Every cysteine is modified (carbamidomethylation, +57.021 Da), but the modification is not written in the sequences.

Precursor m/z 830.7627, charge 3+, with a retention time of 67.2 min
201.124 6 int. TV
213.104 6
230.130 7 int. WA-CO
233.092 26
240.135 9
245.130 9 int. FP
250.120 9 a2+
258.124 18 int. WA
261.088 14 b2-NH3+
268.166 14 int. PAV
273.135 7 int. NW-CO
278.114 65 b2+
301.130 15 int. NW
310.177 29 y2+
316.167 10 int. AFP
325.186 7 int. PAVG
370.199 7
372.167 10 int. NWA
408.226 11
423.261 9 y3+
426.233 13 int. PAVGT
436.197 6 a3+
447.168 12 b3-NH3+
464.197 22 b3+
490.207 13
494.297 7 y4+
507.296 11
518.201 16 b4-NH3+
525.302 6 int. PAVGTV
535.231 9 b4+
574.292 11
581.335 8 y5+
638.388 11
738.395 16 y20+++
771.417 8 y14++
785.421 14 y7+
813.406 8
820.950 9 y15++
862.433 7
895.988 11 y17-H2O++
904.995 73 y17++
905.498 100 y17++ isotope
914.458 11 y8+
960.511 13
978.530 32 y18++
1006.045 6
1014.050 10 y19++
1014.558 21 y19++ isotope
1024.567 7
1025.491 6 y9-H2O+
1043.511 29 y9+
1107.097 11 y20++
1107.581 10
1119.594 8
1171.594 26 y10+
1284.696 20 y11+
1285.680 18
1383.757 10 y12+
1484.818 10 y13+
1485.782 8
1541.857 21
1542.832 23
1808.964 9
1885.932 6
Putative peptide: YNWAFPAVGTVLKEEGFSALYK
Reliability: 0.99
Other candidates: n/a
Theoretical neutral mass: 2489.2631 Da
Mass error: +1.3 ppm
Matched intensity: 75%
Organism: Gibberella zeae
Order taken from the database: Y1-N2, P6-A7, G16-F17, Y21-K22

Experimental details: Organism: Fusarium graminearum. The sample: extract: stress granule-enriched fraction. Digested with trypsin. MS instrument: Q Exactive.